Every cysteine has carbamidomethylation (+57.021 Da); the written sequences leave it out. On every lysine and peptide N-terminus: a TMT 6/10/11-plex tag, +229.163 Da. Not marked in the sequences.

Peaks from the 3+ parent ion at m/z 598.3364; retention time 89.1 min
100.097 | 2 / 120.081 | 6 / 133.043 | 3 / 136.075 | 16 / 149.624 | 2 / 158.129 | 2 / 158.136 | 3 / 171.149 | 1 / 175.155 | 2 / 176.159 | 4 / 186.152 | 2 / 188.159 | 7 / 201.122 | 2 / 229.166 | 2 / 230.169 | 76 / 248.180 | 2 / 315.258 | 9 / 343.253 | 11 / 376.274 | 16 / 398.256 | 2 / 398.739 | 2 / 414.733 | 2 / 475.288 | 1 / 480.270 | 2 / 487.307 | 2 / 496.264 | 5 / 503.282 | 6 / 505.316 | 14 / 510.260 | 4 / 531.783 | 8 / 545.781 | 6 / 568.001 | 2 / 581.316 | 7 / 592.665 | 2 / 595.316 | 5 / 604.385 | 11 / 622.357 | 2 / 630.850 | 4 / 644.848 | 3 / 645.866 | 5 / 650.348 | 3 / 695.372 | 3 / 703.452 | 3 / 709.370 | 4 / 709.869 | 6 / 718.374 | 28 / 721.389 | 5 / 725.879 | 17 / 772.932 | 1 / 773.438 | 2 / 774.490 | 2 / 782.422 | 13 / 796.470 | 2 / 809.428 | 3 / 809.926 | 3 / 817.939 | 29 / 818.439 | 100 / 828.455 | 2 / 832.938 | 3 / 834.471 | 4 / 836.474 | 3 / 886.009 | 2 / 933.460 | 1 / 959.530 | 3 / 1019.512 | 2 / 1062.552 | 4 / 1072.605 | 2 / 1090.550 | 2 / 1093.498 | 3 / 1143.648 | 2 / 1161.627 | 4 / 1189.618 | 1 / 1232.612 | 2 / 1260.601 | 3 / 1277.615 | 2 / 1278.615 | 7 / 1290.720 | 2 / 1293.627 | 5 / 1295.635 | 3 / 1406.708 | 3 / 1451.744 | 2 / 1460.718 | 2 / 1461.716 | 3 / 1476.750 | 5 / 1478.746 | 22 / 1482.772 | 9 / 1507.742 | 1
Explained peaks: -
Candidates, best first: no reliable match

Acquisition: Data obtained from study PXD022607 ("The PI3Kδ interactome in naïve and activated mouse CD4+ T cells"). The sample originates from Mus musculus. Conditions of this sample: material: CD4+ T cell blasts; extract: streptavidin affinity purification; mixed: p110δ-AviTag vs control pull-down, unstimulated vs TCR-stimulated. Proteins were proteolysed with trypsin. Setup: Q Exactive Plus, HCD.